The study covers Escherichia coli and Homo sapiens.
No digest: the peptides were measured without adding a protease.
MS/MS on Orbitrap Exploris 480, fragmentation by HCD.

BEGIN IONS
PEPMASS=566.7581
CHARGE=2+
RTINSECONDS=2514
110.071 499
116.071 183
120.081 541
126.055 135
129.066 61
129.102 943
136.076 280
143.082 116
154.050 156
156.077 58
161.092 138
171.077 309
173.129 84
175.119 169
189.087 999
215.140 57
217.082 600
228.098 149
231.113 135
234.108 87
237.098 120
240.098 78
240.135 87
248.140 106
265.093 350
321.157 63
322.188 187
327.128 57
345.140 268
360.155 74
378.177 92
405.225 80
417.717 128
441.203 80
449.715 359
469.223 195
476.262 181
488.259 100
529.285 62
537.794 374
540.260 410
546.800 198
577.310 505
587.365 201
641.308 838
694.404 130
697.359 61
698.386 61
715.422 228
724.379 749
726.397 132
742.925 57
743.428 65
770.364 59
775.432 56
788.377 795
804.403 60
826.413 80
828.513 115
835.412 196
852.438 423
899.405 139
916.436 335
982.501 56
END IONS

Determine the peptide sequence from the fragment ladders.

Since the precursor at m/z 566.7581 has charge 2+, its neutral mass is 1131.502 Da.

From the C-terminus, the y series, with water plus one proton (19.018) as its origin:
y1 175.119: +156.101 = R
y2 322.188: +147.069 = F
y3 469.223: +147.035 = M(+15.99)
y4 540.260: +71.037 = A
y5 641.308: +101.048 = T
y6 788.377: +147.069 = F
y7 916.436: +128.059 = Q
MH+ exceeds the last y ion by 216.07, corresponding to perhaps D + T, or E + S (order unknown)

b ladder as read from the N-terminus, with a proton (1.007) as the base:
b2 217.082: +216.075 = perhaps C + L/I, or D + T, or E + S (order unknown)
b3 345.140: +128.058 = Q

That gives <gap 216.075>QFTAM[Oxidation]FR; these steps do not settle the rest.

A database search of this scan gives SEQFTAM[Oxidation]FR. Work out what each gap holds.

216.075 Da is SE, whose residues add up to 216.075.
The peptide's calculated mass is 1131.502 Da.

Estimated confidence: 99%
Fragment matches: y1+ (175.119) | y2+ (322.188) | y3+ (469.223) | y4+ (540.260) | y5+ (641.308) | y5++ (321.157) | y6+ (788.377) | y7+ (916.436) | b2+ (217.082) | b3+ (345.140) | y3-CH4SO+ (405.225) | y4-CH4SO+ (476.262) | y5-CH4SO+ (577.310) | y6-CH4SO+ (724.379) | y6-H2O+ (770.364) | y7-CH4SO+ (852.438) | y7-NH3+ (899.405) | y7-H2O++ (449.715) | b3-H2O+ (327.128) | a2+ (189.087) | imm F (120.081)